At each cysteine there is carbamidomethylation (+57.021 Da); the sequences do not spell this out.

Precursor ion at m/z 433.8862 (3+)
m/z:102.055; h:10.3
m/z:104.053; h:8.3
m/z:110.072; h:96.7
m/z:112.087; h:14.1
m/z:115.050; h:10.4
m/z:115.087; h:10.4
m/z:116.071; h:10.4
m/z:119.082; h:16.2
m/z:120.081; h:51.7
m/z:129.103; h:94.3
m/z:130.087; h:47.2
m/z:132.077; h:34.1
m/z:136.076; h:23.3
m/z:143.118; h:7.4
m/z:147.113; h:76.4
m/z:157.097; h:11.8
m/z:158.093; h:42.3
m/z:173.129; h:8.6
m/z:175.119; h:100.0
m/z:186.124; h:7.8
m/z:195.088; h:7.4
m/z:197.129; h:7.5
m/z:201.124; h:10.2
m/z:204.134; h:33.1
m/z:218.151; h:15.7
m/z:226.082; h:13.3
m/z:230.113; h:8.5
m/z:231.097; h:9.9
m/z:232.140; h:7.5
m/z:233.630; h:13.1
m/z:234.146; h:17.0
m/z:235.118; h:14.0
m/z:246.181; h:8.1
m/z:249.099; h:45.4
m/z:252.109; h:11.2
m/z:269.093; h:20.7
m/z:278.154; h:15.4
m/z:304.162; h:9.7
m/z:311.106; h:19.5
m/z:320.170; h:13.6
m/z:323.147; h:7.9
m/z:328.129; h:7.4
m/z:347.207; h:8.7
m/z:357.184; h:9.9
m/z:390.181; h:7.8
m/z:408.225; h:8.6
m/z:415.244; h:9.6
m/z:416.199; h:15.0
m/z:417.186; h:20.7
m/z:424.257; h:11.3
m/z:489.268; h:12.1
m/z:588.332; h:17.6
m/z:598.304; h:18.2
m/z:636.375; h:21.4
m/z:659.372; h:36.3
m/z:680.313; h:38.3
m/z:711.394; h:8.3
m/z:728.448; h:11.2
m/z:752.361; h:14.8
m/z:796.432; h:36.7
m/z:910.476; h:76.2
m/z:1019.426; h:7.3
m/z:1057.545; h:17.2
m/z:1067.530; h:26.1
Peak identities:
| m/z | ion |
|---|---|
| 147.113 | y1 |
| 246.181 | y2 |
| 489.268 | y4 |
| 588.332 | y5 |
| 659.372 | y6 |
| 796.432 | y7 |
| 910.476 | y9 |
| 304.162 | y9^3 |
| 1057.545 | y10 |
| 390.181 | b3 |
| 129.103 | y1-H2O |
| 130.087 | y1-NH3 |
| 226.082 | b2-NH3 |
| 252.109 | GGH internal |
| 323.147 | GGHA internal |
| 102.055 | immonium E |
| 110.072 | immonium H |
| 120.081 | immonium F |
Proposed sequence: NQFGGHAVENVK
Confidence: confident, 99%
Formula: C56H86N18O18
Precursor mass error: +0.0 ppm
Intensity explained: 44%
Backbone bonds with an ion: 8 of 11
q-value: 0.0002
Taxon: Streptomyces rimosus
Observed mass: 1298.637 Da

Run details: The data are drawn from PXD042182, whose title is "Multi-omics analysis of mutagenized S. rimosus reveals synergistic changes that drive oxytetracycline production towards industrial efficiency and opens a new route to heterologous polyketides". Sample source (organism): Streptomyces rimosus subsp. rimosus. Sample conditions: material: cells. The proteins had been digested by trypsin. Source instrument: Q Exactive HF. Fragment peaks have been charge-reduced to 1+ wherever their charge could be determined.